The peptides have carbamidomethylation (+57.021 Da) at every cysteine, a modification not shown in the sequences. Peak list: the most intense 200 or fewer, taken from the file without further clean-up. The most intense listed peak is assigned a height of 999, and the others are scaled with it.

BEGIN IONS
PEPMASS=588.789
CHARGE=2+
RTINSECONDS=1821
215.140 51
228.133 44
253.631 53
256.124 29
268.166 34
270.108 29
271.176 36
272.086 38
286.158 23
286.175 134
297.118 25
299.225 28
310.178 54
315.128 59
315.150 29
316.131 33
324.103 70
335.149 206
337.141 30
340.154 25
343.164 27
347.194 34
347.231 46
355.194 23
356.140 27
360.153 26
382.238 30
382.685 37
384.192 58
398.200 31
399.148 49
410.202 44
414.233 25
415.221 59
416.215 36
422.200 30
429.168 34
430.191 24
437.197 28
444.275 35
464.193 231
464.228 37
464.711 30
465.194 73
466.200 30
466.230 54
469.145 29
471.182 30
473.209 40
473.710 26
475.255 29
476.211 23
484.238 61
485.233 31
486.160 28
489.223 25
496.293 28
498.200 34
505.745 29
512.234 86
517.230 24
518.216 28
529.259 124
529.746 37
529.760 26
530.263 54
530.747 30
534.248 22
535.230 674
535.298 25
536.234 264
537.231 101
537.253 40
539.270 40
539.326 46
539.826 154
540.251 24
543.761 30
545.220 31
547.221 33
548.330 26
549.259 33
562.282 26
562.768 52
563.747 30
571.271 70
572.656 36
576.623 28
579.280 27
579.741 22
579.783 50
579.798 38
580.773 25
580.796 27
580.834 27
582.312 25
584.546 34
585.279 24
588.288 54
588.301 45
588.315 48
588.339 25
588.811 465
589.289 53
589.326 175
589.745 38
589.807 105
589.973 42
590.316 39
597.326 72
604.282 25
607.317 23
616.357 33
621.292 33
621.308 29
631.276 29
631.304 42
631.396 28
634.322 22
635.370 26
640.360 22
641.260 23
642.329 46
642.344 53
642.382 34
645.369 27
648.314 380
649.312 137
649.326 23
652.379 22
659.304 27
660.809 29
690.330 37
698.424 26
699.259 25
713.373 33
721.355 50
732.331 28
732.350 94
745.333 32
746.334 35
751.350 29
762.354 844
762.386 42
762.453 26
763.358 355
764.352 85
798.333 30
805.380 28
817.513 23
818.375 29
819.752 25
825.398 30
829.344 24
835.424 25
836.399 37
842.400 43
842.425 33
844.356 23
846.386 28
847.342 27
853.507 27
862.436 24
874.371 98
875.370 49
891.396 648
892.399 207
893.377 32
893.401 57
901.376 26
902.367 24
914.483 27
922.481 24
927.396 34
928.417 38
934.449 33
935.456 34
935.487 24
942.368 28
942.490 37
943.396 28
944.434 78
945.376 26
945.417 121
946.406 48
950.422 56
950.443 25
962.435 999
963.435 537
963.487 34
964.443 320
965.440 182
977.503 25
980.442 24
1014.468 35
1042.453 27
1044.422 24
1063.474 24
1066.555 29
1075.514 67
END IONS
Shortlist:
  TLAENLAECR (0.99)
Modified residues: only the fixed ones
Formula: C47H81N15O18S
Intensity explained: 55%
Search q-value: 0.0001
Interpreted peaks:
962.435 → y8
762.354 → y6
535.230 → y4
891.396 → y7
963.435 → y8 M+1
648.314 → y5
763.358 → y6 M+1
964.443 → y8 M+2
536.234 → y4 M+1
464.193 → y3
892.399 → y7 M+1
335.149 → y2
965.440 → y8 M+3
649.312 → y5 M+1
286.175 → b3
529.259 → b5
945.417 → y8-NH3
874.371 → y7-NH3
512.234 → b5-NH3
944.434 → y8-H2O
465.194 → y3 M+1
1075.514 → y9
415.221 → b4
315.128 → int(AEN)
893.401 → y7 M+2
530.263 → b5 M+1
642.344 → b6
215.140 → b2
579.783 → precursor-H2O^2
875.370 → y7-NH3 M+1
228.133 → int(NL)
473.209 → y8-NH3^2
529.746 → y9-NH3^2
268.166 → b3-H2O
842.425 → b8
713.373 → b7
745.333 → y6-NH3
466.200 → y3 M+2
825.398 → b8-NH3
437.197 → y7-H2O^2
473.710 → y8-NH3^2 M+1
297.118 → int(AEN-H2O)

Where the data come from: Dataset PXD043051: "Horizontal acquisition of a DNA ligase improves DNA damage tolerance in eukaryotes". The analysed material came from Adineta vaga. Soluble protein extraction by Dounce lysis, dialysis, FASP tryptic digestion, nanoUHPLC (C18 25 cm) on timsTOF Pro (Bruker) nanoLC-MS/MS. Cleavage enzyme: trypsin. The mass spectrometer used for acquisition was timsTOF Pro.